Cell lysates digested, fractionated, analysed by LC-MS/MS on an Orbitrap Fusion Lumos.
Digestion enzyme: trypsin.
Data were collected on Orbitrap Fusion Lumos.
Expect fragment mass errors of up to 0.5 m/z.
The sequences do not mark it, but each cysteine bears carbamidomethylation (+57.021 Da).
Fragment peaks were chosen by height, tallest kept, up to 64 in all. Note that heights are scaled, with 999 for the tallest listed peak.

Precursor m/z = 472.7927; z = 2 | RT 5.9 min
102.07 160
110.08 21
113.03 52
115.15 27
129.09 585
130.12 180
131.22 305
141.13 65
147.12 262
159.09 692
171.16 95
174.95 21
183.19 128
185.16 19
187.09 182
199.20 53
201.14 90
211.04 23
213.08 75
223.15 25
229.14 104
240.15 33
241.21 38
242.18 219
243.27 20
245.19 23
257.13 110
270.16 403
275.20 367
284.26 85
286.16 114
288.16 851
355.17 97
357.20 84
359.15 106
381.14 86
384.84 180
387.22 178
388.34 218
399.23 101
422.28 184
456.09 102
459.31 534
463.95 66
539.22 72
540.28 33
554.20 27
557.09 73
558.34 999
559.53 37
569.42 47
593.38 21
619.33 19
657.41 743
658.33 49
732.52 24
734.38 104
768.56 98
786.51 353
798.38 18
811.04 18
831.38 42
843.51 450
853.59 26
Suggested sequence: TGEVVAIKK (confidence 0.50); or TGEVVALKK (confidence 0.50)
Leucine and isoleucine cannot be told apart here.
Precursor neutral mass: 943.571 Da
What each peak is (first sequence): y5 at 558.34, b3 at 288.16, y6 at 657.41, b2 at 159.09, y1-H2O at 129.09, y4 at 459.31, y8 at 843.51, b3-H2O at 270.16, y2 at 275.20, y7 at 786.51, a2 at 131.22, y1 at 147.12, y3 at 388.34, y8 2+ at 422.28, y7-H2O 2+ at 384.84, b4 at 387.22, y2-H2O at 257.13, a4 at 359.15, y7-H2O at 768.56, b6-H2O at 539.22, prec-H2O 2+ at 463.95, b2-H2O at 141.13, y6 M+1 at 658.33, y5 M+1 at 559.53, b6-H2O M+1 at 540.28, b8 at 798.38